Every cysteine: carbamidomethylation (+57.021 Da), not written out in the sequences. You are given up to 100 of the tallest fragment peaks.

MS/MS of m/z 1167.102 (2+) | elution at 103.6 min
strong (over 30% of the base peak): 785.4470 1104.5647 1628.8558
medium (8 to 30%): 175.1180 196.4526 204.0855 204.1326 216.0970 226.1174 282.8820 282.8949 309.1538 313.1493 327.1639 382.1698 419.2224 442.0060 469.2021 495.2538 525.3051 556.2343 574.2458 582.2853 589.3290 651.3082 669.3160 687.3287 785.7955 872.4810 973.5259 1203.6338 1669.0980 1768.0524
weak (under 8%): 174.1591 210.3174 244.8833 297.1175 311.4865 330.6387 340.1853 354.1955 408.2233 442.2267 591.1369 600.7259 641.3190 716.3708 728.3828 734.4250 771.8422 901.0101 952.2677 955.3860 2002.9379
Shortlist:
#1 TASASSSLPQTVVMTSPVGLSQGK, probability 90%
Molecular formula: C98H169N27O36S
Monoisotopic mass: 2332.1944 Da
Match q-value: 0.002
From protein: Activating transcription factor 1 (atf1, A0A671Y1I8)
Species: Sparus aurata
Measured neutral mass: 2332.189 Da
Fragment annotation:
1628.8558 y16+
785.4470 y8+
1104.5647 y11+
973.5259 y10+
1203.6338 y12+
872.4810 y9+
589.3290 y6+
687.3287 b8-H2O+
419.2224 y4+
574.2458 b7-H2O+
309.1538 internal PQT-H2O
204.1326 y2+
216.0970 internal SQ
313.1493 b4-H2O+
327.1639 internal PQT
226.1174 internal PQ

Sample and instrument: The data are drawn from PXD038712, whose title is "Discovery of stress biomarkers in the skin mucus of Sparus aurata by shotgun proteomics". Sampled organism(s): Sparus aurata. The sample: material: skin mucus; treatment: hypoxia. Proteolysis was carried out with trypsin. These spectra were measured on Q Exactive.